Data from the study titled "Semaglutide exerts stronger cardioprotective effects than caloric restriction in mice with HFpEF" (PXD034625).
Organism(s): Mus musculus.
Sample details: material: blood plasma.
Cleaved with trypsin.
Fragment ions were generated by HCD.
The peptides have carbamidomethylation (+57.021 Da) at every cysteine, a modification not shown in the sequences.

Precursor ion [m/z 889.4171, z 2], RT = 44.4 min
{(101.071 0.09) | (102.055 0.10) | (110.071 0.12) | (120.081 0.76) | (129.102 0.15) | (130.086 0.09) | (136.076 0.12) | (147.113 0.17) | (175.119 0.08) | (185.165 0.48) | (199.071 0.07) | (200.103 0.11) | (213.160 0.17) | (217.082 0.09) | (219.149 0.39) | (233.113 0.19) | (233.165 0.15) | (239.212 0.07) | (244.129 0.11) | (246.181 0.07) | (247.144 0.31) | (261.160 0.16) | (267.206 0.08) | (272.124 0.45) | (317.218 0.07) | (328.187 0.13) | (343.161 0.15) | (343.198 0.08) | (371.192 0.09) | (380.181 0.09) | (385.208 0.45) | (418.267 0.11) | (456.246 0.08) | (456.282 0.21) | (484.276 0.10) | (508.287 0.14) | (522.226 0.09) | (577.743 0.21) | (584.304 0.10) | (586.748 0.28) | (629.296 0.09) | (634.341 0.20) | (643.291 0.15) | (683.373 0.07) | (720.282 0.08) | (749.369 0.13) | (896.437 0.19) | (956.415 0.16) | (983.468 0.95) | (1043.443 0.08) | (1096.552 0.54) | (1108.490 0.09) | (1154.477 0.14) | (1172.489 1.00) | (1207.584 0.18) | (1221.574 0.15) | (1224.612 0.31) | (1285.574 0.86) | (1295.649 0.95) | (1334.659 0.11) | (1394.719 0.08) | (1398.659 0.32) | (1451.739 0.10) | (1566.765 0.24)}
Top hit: AVTHVGM[Oxidation]DESEIIFVD
Probability: 90%
Mods: oxidation on M7; Formula: C77H120N18O28S; Intensity explained: 36%; Cleavages seen: 7 of 15; Peptide ends: one end was not made by the enzyme
Fragment matches:
1172.49 → b11
1285.57 → b12
120.08 → immonium F
1398.66 → b13
586.75 → b11^2
577.74 → b11-H2O^2
233.11 → y2
956.42 → b9
643.29 → b12^2
1221.57 → b12-CH4SO
508.29 → b5
1154.48 → b11-H2O
110.07 → immonium H
1334.66 → b13-CH4SO
102.06 → immonium E
522.23 → b10^2
1108.49 → b11-CH4SO
380.18 → y3
1043.44 → b10